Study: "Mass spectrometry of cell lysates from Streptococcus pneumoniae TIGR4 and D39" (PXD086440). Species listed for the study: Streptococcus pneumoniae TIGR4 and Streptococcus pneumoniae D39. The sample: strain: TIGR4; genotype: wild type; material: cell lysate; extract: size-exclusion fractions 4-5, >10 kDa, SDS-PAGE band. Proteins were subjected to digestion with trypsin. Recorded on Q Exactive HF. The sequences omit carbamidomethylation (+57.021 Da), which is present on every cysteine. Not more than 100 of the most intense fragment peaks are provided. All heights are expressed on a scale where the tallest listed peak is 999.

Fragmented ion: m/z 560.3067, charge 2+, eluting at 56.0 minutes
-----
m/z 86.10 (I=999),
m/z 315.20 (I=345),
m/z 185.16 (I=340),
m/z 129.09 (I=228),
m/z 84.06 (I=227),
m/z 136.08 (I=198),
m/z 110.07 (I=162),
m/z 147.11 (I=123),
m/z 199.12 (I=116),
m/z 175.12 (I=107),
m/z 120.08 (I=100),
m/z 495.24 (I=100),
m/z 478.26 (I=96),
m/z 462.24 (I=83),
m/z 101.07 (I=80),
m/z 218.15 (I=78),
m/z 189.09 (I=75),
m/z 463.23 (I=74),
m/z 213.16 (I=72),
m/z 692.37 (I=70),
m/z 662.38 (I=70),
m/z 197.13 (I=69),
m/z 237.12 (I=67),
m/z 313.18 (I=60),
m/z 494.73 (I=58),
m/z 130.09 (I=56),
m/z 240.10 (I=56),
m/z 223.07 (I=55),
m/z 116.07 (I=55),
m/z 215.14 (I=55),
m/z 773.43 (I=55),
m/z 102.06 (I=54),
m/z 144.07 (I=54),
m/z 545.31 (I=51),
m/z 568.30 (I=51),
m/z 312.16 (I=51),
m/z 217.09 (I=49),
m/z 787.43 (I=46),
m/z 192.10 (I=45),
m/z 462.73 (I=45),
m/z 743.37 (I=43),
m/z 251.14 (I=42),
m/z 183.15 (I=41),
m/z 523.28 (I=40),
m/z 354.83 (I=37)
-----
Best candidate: DTLQALYPAK [very high, 99%]
Mods: none; Error: +1.5 ppm; Intensity explained: 49%; Backbone bonds with an ion: 6 of 9; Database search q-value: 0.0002; Protein's organism: Streptococcus pneumoniae; Order taken from the database: D1-T2, L3-Q4, A5-L6
Fragment ions: 86.10 [imm L/I]; 101.07 [imm Q]; 130.09 [y_1-NH3]; 136.08 [imm Y]; 147.11 [y_1]; 189.09 [a_2]; 197.13 [internal TL-H2O]; 215.14 [internal TL]; 217.09 [b_2]; 218.15 [y_2]; 312.16 [b_3-H2O]; 313.18 [internal LQA]; 315.20 [y_3]; 478.26 [y_4]; 662.38 [y_6]; 773.43 [y_7-NH3]